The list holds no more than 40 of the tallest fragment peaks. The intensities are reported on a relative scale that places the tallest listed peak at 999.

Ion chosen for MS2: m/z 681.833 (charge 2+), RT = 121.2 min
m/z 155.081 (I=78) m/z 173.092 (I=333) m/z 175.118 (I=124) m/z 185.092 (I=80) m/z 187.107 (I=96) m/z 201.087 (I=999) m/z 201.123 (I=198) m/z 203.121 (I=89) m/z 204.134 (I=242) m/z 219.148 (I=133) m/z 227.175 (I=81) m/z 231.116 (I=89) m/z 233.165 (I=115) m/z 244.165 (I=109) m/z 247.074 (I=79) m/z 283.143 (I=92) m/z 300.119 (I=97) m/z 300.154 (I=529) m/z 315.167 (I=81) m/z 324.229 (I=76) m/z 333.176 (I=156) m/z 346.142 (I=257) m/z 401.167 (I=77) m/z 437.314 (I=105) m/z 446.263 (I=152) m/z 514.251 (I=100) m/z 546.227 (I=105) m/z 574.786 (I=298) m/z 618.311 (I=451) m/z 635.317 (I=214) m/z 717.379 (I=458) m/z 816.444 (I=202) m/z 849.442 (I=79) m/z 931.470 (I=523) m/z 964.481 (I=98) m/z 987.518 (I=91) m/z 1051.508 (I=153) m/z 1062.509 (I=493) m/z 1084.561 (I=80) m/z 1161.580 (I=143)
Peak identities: 175.118 -> y1 +R; 635.317 -> y5; 849.442 -> y7 +TI; 964.481 -> y8 +D; 1051.508 -> y9 +S; 574.786 -> y10++ +P; 1084.561 -> y10-CH4SO; 187.107 -> a2
First choice: VDPSDTIAM(ox)LER
Posterior probability: 0.90
Modified residues: oxidation on M9
Formula: C56H95N15O22S
Calculated mass: 1361.6497 Da
Share of listed intensity explained: 14%
Bond coverage: 6 of 11
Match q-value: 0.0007
Protein's organism: Aquifex aeolicus
Observed mass: 1361.651 Da
Residues whose order the peaks leave open: V1-D2, T6-I7, A8-E11
Probably co-isolated: AEVMDVVGDIEGK/2 at m/z 681.33, with 201.087 -> b2; 204.134 -> y2; 300.154 -> b3; 333.176 -> y3; 446.263 -> y4; 618.311 -> y6; 717.379 -> y7; 816.444 -> y8; 931.470 -> y9; 1062.509 -> y10; 1161.580 -> y11

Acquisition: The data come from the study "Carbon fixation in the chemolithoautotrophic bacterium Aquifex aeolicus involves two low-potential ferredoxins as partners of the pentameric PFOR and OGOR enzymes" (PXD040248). Sample source (organism): Aquifex aeolicus. Proteins were cut into peptides with trypsin. The peptide ions were fragmented by HCD; the mass spectrometer was Q Exactive.